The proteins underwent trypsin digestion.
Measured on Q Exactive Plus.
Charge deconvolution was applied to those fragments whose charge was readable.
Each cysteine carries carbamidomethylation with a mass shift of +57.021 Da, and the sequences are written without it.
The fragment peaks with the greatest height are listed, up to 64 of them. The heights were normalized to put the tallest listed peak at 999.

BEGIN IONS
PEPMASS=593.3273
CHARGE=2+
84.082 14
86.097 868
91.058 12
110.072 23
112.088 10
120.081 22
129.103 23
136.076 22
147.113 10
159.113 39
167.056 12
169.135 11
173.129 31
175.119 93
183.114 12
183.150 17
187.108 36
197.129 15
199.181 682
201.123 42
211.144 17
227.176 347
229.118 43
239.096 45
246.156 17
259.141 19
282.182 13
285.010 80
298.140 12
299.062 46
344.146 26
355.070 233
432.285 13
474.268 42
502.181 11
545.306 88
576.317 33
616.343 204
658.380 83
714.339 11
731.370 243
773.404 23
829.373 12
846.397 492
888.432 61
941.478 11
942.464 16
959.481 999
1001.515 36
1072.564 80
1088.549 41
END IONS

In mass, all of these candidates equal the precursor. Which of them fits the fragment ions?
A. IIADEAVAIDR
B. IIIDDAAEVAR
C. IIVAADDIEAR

IIIDDAAEVAR, option B.

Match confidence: near certain, 99%
Annotated peaks: y9 = 959.48, L/I immonium = 86.10, a2 = 199.18, y8 = 846.40, b2 = 227.18, y7 = 731.37, y6 = 616.34, y1 = 175.12, y5 = 545.31, y10 = 1072.56, internal ID = 229.12, internal ID-CO = 201.12, y4 = 474.27, internal IDD = 344.15, y2 = 246.16, y8-NH3 = 829.37, y9-H2O = 941.48, y7-NH3 = 714.34, R-NH3 immonium = 112.09